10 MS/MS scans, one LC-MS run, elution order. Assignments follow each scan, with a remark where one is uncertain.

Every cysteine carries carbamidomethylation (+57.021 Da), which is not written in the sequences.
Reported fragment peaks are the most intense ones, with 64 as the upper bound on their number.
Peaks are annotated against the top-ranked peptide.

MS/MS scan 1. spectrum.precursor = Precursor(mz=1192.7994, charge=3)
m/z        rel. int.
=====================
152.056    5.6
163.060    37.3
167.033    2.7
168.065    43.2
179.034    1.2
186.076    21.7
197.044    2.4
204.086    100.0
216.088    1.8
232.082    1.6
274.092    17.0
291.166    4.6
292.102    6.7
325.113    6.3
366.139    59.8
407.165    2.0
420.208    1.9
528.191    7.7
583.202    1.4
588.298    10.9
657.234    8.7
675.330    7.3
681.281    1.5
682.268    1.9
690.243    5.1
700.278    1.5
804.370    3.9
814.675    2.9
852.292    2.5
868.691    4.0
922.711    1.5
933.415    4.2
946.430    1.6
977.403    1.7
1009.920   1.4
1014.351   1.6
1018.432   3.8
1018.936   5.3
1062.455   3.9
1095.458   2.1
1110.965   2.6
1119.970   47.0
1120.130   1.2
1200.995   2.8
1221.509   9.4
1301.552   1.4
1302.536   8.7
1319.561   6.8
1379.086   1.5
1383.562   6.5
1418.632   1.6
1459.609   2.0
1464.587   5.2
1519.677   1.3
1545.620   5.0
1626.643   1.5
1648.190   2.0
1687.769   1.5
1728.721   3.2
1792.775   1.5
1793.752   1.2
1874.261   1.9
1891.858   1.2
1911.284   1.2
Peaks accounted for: 291.17 [y3 +GSK]; 420.21 [y4 +E]; 588.30 [y6 +PA]; 675.33 [y7 +S]; 804.37 [y8 +E]; 933.42 [y9 +E]; 1062.46 [y10 +E]; 1319.56 [y12 +QE]; 1418.63 [y13 +V]; 1519.68 [y14 +T]; 1792.78 [y17 +GTD]; 1545.62 [b14]; 1301.55 [y12-H2O]; 1302.54 [y12-NH3]; 700.28 [b7-NH3]; 168.07 [ox HexNAc-2H2O]; 186.08 [ox HexNAc-H2O]; 204.09 [ox HexNAc]; 366.14 [ox HexHexNAc]; 528.19 [ox Hex2HexNAc]; 814.68 [Y2^3+]; 868.69 [Y3^3+]; 922.71 [Y4^3+]; 1018.43 [Y0^2+]; 1119.97 [Y1^2+]; 1221.51 [Y2^2+]; 1383.56 [Y4^2+]; 1464.59 [Y5^2+]; 1018.94 [Y0^2+ 13C]
Candidate: ENGTDTVQEEEESPAEGSK with an N-glycan of about 1541 Da, composition not settled
Estimated confidence: 90%
Observed mass: 3575.376 Da

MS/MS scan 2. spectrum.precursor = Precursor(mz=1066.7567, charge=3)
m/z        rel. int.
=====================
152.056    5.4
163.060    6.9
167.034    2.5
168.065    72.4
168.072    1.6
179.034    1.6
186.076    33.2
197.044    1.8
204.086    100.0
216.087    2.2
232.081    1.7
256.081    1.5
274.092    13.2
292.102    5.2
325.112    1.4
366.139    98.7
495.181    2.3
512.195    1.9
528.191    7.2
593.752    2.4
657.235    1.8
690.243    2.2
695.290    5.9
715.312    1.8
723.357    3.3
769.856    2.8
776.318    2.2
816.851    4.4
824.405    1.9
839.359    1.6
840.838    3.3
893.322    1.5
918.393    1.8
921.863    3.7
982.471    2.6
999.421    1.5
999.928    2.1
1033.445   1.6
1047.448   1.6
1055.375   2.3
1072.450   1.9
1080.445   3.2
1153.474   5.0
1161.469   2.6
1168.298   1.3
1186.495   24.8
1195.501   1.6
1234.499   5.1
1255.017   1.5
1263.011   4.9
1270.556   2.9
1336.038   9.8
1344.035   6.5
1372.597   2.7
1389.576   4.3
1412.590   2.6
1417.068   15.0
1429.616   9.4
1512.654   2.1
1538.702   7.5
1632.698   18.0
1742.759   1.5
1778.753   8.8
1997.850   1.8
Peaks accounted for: no ion series assigned
Candidate: unknown
Observed mass: 3197.248 Da

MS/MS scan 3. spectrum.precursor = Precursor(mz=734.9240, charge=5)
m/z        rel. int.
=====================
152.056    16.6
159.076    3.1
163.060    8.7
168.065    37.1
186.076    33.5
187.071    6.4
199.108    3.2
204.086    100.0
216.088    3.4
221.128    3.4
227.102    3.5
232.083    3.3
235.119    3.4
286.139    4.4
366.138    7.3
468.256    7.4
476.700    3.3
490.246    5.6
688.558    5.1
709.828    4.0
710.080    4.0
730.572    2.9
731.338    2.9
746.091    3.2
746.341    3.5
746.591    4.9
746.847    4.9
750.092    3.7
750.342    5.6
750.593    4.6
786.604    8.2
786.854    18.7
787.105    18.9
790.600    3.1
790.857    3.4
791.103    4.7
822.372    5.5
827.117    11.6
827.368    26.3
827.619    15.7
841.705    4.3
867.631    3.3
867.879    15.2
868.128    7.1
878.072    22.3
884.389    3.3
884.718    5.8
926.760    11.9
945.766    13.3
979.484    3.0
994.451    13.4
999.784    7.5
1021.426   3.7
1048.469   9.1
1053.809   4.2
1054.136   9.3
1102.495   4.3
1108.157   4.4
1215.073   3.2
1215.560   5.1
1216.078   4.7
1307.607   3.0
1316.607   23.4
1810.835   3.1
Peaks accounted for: no ion series assigned
Candidate: no peptide assigned
Observed mass: 3669.584 Da

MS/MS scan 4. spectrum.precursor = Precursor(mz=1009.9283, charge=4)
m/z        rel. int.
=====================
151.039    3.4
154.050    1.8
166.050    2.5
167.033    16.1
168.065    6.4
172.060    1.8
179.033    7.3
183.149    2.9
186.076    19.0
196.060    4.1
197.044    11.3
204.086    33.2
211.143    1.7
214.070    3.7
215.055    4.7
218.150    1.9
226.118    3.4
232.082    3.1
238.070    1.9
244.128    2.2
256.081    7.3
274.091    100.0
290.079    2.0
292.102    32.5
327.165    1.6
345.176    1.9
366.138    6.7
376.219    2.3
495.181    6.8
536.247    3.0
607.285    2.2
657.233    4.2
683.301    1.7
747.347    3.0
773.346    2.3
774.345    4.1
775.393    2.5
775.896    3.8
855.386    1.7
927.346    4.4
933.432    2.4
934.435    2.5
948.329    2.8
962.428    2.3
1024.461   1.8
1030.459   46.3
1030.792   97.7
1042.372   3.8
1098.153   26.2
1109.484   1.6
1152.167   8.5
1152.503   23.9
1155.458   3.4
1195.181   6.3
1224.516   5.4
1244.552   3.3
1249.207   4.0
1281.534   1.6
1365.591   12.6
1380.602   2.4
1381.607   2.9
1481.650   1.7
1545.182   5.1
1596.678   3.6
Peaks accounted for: 218.15 [y2 +AK]; 376.22 [y4 +GT]; 536.25 [y5 +C]; 607.29 [y6 +A]; 927.35 [y8 +CC]; 1042.37 [y9 +D]; 1155.46 [y10 +L]; 1365.59 [y12 +PI]; 683.30 [y12^2+]; 747.35 [y13^2+ +K]; 855.39 [y15^2+ +TD]; 933.43 [y17^2+ +GV]; 774.35 [b6]; 962.43 [b8 +ST]; 1109.48 [b9 +F]; 1224.52 [b10 +D]; 1281.53 [b11 +G]; 1380.60 [b12 +V]; 1481.65 [b13 +T]; 1596.68 [b14 +D]; 168.07 [ox HexNAc-2H2O]; 186.08 [ox HexNAc-H2O]; 204.09 [ox HexNAc]; 274.09 [ox NeuAc-H2O]; 292.10 [ox NeuAc]; 366.14 [ox HexHexNAc]; 657.23 [ox HexHexNAcNeuAc]; 1030.46 [Y0^3+]; 1098.15 [Y1^3+]; 1545.18 [Y0^2+]; 183.15 [int. PI-CO]; 211.14 [int. PI]; 244.13 [int. DK]; 290.08 [int. CE]; 327.17 [int. TDK-H2O]; 345.18 [int. TDK]; 1030.79 [Y0^3+ 13C]; 1381.61 [b12 13C]
Candidate: KLCEQDSTFDGVTDKPILDCCACGTAK + O-linked sugar of composition HexNAc1Hex1NeuAc2 (+947.323 Da) (site open)
Estimated confidence: 90%
Observed mass: 4035.684 Da

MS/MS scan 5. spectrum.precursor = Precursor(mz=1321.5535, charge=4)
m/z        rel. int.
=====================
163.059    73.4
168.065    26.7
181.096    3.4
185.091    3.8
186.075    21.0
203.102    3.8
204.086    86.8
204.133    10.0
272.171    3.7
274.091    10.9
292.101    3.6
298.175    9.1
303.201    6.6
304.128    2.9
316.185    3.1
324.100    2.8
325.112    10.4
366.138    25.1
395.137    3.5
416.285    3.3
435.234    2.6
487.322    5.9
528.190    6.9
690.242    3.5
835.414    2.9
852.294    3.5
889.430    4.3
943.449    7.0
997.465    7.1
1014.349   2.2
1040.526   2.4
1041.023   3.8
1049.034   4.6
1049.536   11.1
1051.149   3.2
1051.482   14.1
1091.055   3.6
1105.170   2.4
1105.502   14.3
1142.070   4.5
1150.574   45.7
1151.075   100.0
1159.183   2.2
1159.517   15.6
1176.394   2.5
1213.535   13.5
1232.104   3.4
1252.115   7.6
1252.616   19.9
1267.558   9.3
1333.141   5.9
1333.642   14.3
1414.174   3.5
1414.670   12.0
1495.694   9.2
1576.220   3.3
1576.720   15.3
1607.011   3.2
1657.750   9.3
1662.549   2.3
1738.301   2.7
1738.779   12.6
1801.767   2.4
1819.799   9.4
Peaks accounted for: no ion series assigned
Candidate: unassigned
Observed mass: 5282.185 Da

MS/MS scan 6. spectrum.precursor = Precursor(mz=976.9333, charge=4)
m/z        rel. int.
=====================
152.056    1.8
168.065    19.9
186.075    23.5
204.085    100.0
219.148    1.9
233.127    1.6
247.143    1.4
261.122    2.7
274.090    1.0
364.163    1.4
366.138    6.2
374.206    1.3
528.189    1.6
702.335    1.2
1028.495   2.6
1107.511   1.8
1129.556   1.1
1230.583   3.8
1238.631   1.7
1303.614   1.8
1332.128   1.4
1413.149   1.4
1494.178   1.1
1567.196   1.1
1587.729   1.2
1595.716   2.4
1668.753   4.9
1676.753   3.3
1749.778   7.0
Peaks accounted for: no ion series assigned
Candidate: unidentified
Observed mass: 3903.704 Da

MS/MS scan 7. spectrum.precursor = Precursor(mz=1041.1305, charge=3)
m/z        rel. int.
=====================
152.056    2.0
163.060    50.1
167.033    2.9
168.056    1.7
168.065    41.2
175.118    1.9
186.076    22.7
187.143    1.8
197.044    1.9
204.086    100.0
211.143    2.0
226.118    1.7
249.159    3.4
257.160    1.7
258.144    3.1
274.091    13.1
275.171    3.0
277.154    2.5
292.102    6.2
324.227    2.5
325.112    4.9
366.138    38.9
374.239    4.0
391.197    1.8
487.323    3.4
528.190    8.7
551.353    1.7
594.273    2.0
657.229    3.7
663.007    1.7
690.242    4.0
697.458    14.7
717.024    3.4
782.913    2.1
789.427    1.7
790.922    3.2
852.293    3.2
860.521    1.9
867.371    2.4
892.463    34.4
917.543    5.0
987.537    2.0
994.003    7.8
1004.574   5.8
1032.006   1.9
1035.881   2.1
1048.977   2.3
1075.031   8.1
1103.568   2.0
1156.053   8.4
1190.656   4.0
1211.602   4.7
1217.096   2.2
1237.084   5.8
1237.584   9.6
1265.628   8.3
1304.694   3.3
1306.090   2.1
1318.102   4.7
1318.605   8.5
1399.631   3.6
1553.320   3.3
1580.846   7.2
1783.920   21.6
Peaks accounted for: 275.17 [y2 +QK]; 374.24 [y3 +V]; 487.32 [y4 +L]; 697.46 [y6 +PL]; 860.52 [y7 +Y]; 917.54 [y8 +G]; 1004.57 [y9 +S]; 1190.66 [y10 +W]; 1304.69 [y11 +N]; 277.15 [b2 +IY]; 391.20 [b3 +N]; 257.16 [y2-H2O]; 258.14 [y2-NH3]; 867.37 [b7-NH3]; 249.16 [a2]; 168.07 [ox HexNAc-2H2O]; 186.08 [ox HexNAc-H2O]; 204.09 [ox HexNAc]; 366.14 [ox HexHexNAc]; 528.19 [ox Hex2HexNAc]; 663.01 [Y2^3+]; 717.02 [Y3^3+]; 790.92 [Y0^2+]; 892.46 [Y1^2+]; 994.00 [Y2^2+]; 1075.03 [Y3^2+]; 1156.05 [Y4^2+]; 1237.08 [Y5^2+]; 1580.85 [Y0]; 1783.92 [Y1]; 211.14 [int. PL]; 324.23 [int. PLL]; 551.35 [int. PLLVQ]; 1237.58 [Y5^2+ 13C]
Candidate: IYNWSGYPLLVQK with an N-glycan of about 1541 Da, composition not settled
Estimated confidence: 90%
Observed mass: 3120.370 Da

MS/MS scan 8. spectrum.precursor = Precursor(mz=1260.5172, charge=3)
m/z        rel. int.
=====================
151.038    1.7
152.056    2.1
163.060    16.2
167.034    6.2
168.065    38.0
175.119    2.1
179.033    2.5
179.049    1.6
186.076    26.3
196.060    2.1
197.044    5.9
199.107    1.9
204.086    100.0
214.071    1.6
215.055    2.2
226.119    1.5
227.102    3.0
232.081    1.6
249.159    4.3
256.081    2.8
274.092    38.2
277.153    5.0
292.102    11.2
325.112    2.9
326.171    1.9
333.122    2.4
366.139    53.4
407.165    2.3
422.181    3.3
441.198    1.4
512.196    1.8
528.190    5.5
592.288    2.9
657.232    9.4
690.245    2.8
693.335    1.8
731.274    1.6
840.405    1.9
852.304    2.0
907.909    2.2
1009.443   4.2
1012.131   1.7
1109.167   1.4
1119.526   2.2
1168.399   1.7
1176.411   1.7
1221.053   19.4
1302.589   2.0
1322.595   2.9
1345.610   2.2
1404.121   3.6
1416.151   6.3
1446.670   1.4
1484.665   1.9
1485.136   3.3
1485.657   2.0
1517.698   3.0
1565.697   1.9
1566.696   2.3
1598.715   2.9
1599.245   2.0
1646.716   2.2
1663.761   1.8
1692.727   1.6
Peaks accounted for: 175.12 [y1 +R]; 422.18 [y3 +SC]; 592.29 [y5 +GL]; 693.34 [y6 +T]; 840.41 [y7 +F]; 907.91 [y16^2+]; 277.15 [b2 +YL]; 1646.72 [b14]; 249.16 [a2]; 168.07 [ox HexNAc-2H2O]; 186.08 [ox HexNAc-H2O]; 204.09 [ox HexNAc]; 366.14 [ox HexHexNAc]; 528.19 [ox Hex2HexNAc]; 1119.53 [Y0^2+]; 1221.05 [Y1^2+]; 1322.60 [Y2^2+]; 1484.67 [Y4^2+]; 199.11 [int. PE-CO]; 227.10 [int. PE]; 326.17 [int. PEV]; 441.20 [int. PEVD]
Candidate: YLFPEVDMTSTNFTGLSCR plus an N-glycan near 1541 Da; its composition is open, taking the precursor as the M+1 isotope peak
Estimated confidence: 90%
Observed mass: 3778.530 Da

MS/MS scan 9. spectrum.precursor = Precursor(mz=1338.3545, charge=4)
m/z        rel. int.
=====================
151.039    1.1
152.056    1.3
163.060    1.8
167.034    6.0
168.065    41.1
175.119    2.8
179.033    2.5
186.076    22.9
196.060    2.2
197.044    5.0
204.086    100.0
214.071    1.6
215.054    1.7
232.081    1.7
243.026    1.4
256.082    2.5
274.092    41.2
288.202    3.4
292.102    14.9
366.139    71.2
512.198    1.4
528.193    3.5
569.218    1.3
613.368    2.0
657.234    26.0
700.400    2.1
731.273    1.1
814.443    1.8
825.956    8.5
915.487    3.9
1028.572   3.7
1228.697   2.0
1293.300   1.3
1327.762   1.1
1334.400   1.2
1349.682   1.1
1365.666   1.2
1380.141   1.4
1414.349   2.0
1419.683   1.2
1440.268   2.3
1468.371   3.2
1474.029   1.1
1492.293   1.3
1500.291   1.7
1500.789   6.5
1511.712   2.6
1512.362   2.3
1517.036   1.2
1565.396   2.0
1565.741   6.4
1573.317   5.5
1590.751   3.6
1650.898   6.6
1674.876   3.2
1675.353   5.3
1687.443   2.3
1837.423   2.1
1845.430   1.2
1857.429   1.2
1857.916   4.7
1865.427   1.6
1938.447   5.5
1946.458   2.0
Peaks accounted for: 175.12 [y1 +R]; 288.20 [y2 +L]; 613.37 [y5 +PVE]; 700.40 [y6 +S]; 814.44 [y7 +N]; 915.49 [y8 +T]; 1028.57 [y9 +L]; 1228.70 [y11 +TV]; 1327.76 [y12 +V]; 1650.90 [y15 +PPE]; 825.96 [y15^2+]; 168.07 [ox HexNAc-2H2O]; 186.08 [ox HexNAc-H2O]; 204.09 [ox HexNAc]; 274.09 [ox NeuAc-H2O]; 292.10 [ox NeuAc]; 366.14 [ox HexHexNAc]; 512.20 [ox HexHexNAcFuc]; 528.19 [ox Hex2HexNAc]; 657.23 [ox HexHexNAcNeuAc]; 1500.29 [Y1^2+]; 1573.32 [Y1+Fuc^2+]
Candidate: RSN[Glycan:HexNAc5Hex5Fuc1NeuAc2]YTPITNVPPEVTVLTNSPVELR
Estimated confidence: 90%
Observed mass: 5349.389 Da
Residues whose order the peaks leave open: R1-V10, P11-E13, T15-V16, P21-E23

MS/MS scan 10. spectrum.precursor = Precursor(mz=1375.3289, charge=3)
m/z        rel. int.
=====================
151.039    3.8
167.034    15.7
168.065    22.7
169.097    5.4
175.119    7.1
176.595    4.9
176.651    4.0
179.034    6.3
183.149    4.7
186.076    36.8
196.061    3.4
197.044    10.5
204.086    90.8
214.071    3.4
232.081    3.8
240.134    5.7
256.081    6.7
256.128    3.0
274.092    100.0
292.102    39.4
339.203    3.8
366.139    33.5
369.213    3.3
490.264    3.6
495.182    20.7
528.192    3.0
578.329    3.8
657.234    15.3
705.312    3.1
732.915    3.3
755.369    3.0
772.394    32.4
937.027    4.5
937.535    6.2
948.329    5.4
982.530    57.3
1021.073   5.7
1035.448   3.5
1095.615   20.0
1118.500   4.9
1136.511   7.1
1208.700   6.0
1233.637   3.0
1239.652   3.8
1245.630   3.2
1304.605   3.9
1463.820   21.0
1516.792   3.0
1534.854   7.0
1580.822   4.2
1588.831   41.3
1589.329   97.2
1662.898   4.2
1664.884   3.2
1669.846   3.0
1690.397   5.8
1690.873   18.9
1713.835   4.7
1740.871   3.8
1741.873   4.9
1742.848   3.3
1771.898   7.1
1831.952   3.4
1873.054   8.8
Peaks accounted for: 175.12 [y1 +R]; 490.26 [y4 +SVE]; 772.39 [y7 +PGQ]; 982.53 [y9 +PL]; 1095.62 [y10 +L]; 1208.70 [y11 +I]; 1463.82 [y14 +PSA]; 1534.85 [y15 +A]; 1873.05 [y18 +PIQ]; 937.03 [y18^2+]; 1021.07 [y20^2+ +PA]; 705.31 [b6]; 1136.51 [b10]; 1304.61 [b12 +PA]; 1713.84 [b16]; 755.37 [y7-NH3]; 1118.50 [b10-H2O]; 168.07 [ox HexNAc-2H2O]; 186.08 [ox HexNAc-H2O]; 204.09 [ox HexNAc]; 274.09 [ox NeuAc-H2O]; 292.10 [ox NeuAc]; 366.14 [ox HexHexNAc]; 657.23 [ox HexHexNAcNeuAc]; 1588.83 [Y0^2+]; 169.10 [int. PA]; 256.13 [int. APS]; 339.20 [int. PIQ]; 369.21 [int. PSAI]; 578.33 [int. PAPIQA]; 937.54 [y18^2+ 13C]; 1589.33 [Y0^2+ 13C]
Candidate: IEETTMTTQTPAPIQAPSAILPLPGQSVER + O-linked sugar of composition HexNAc1Hex1NeuAc2 (+947.323 Da) (site open)
Estimated confidence: 90%
Observed mass: 4122.965 Da

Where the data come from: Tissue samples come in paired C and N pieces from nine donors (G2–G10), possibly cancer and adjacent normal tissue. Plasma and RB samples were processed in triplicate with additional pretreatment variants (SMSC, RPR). Protease used: trypsin. The method of fragmentation was HCD.